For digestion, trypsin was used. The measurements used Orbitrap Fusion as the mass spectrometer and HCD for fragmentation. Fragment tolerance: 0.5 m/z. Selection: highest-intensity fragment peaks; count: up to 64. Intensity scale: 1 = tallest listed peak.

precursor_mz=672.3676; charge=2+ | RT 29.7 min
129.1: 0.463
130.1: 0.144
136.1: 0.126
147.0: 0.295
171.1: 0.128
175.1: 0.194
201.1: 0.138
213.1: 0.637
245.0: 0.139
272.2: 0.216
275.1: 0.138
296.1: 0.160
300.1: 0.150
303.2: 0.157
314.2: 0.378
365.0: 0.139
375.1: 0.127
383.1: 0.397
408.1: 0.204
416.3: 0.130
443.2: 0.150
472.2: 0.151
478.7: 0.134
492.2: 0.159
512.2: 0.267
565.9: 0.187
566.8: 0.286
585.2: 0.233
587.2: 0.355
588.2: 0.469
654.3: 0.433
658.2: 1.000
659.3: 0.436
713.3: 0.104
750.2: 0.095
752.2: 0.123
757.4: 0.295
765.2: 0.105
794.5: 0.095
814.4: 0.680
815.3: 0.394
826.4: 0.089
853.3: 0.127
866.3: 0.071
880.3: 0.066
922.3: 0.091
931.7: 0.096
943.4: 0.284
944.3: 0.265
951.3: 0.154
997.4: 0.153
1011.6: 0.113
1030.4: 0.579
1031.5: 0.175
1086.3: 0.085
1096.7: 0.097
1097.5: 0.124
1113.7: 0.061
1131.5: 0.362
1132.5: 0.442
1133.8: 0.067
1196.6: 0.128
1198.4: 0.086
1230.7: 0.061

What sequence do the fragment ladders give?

Charge 2+ and m/z 672.3676 put the neutral mass of the precursor at 1342.721 Da.

y-ion series, C-terminus onward, starting at 19.018 (water plus a proton):
y1 175.1: +156.1 = R
y2 303.2: +128.1 = K/Q
y3 416.3: +113.1 = L/I
y 658.2: +241.9 = tentatively E + L/I, or K/Q + N, order unknown
y 757.4: +99.2 = V
y 814.4: +57.0 = G
y 943.4: +129.0 = E
y 1030.4: +87.0 = S
y 1131.5: +101.1 = T
y 1230.7: +99.2 = V
Gap between the last y ion and the whole peptide (MH+): 113.0 = tentatively L/I

We read the b series from the N-terminus, starting from a proton (1.007):
b2 213.1: +212.1 = tentatively D + P, or L/I + V, order unknown
b3 314.2: +101.1 = T
b 587.2: +273.0 = tentatively S + W, order unknown

Together the steps give [113.0]VTSEGV[241.9]L(K/Q)R, with each open stretch written as its mass. Any L could be I.

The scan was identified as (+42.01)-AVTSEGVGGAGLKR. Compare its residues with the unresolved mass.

- (+42.01)-A: calculated 113.048, observed 113.0
- GGAG: calculated 242.102, observed 241.9
Whole peptide: calculated 1342.720 Da, measured 1342.721.

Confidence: very strong
Fragment annotation:
* 175.1 = y1
* 213.1 = b2
* 296.1 = b3-H2O
* 303.2 = y2
* 314.2 = b3
* 383.1 = b4-H2O
* 416.3 = y3
* 472.2 = y10++
* 512.2 = b5-H2O
* 587.2 = b6
* 658.2 = y7
* 659.3 = y7 iso1
* 757.4 = y8
* 814.4 = y9
* 815.3 = y9 iso1
* 853.3 = b10-H2O
* 943.4 = y10
* 1030.4 = y11
* 1031.5 = y11 iso1
* 1113.7 = y12-H2O
* 1131.5 = y12
* 1230.7 = y13